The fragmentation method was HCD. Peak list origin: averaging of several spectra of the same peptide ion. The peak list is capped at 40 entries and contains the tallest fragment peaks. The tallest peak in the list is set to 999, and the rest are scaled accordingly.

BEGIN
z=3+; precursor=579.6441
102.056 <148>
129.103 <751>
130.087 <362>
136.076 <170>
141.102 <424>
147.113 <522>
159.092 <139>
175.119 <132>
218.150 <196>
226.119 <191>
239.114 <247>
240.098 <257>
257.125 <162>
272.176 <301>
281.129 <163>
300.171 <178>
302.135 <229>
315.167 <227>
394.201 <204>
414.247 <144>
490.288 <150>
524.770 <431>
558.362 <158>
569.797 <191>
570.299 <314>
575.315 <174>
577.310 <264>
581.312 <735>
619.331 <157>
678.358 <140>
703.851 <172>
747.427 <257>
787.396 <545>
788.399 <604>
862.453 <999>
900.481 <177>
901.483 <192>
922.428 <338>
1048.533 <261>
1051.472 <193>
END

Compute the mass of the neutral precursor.
Mass (neutral) 1735.910 Da, computed as (m/z − 1.00728) × 3.

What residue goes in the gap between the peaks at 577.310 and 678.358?
The gap amounts to 101.048; the matching residue is threonine (T) at residue mass 101.048.

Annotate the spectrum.
147.113,y1
218.150,y2
558.362,y5
414.247,b4
577.310,b5
678.358,b6
922.428,b8
1051.472,b9
703.851,b12(2+)
129.103,y1-H2O
130.087,y1-NH3
787.396,b14-NH3(2+)
102.056,immonium E
136.076,immonium Y

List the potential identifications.
RLSGYTEDEKLNIAK (prob. 99%)